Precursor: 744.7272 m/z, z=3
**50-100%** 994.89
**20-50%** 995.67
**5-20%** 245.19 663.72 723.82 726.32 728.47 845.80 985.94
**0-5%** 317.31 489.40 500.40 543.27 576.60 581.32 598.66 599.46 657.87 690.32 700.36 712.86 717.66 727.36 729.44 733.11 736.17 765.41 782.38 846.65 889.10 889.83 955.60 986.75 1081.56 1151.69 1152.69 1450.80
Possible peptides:
#1 PM[Oxidation]PNSPAAPTTPVVKPAAPSTGK (very likely)
Mods: oxidation on M2; Formula: C98H162N26O31S; Calculated mass: 2231.1620 Da; Matched intensity: 64%; Order not shown by the fragments: P1-M2, P3-N4, P6-A8, P9-T11, P12-V13, V14-K15, P16-K23
Marked peaks:
y12++: 576.60
y21+++: 663.72
y15++: 726.32
y8: 728.47
y8 isotope: 729.44
b8: 782.38
y18++: 845.80
y19++: 889.10
y10: 955.60
y21++: 994.89
b11: 1081.56
y12: 1151.69
y12 isotope: 1152.69
y15: 1450.80

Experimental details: Species: Bacteroides thetaiotaomicron. The sample: strain: 3731. Protease for the digest: trypsin. Which instrument? LTQ Orbitrap Classic. Fragments were measured at unit resolution, so match them within 0.5 m/z.